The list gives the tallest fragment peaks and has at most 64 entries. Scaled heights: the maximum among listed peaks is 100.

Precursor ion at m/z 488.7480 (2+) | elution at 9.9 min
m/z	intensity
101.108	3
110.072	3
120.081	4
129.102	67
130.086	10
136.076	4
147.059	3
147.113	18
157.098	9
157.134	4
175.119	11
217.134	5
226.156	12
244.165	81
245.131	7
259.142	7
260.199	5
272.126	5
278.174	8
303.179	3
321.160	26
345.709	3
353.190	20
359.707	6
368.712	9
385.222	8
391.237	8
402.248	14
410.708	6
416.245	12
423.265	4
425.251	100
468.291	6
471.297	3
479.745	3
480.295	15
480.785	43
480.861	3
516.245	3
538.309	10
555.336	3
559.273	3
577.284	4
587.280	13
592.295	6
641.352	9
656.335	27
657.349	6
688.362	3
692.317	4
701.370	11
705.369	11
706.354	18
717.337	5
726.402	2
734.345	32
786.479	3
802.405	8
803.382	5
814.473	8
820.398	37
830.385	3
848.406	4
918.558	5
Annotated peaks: 147.113 -> y1; 321.160 -> y2; 592.295 -> y4; 705.369 -> y5; 353.190 -> y5 2+; 820.398 -> y6; 410.708 -> y6 2+; 157.098 -> b2; 272.126 -> b3; 656.335 -> b6; 830.385 -> b7; 130.086 -> y1-NH3; 803.382 -> y6-NH3; 129.102 -> a2; 479.745 -> precursor-H2O 2+; 385.222 -> internal-DIR; 101.108 -> K immonium
First choice: GVDIRDC(pam)K (90%)
Modified residues: propionamide on C7
Formula: C39H69N13O14S
Theoretical neutral mass: 975.4808 Da
Intensity explained: 33%
Source protein: DOMON-like domain-containing protein (Amuc_1467, B2UL16)
Protein positions: 148-155
Organism: Akkermansia muciniphila

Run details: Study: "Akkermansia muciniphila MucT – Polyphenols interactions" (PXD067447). The sample analysed here came from Akkermansia muciniphila ATCC BAA-835. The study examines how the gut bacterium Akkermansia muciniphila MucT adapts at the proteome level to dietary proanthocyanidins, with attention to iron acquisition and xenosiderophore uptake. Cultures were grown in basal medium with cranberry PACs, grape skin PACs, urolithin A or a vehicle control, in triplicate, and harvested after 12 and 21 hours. Sample conditions: strain: MucT (ATCC BAA-835); material: cells; medium: basal medium; treatment: vehicle control; time: 12 h. The protein sample was treated with trypsin for digestion. Mass spectrometer: Orbitrap Exploris 480. Fragmentation method: HCD.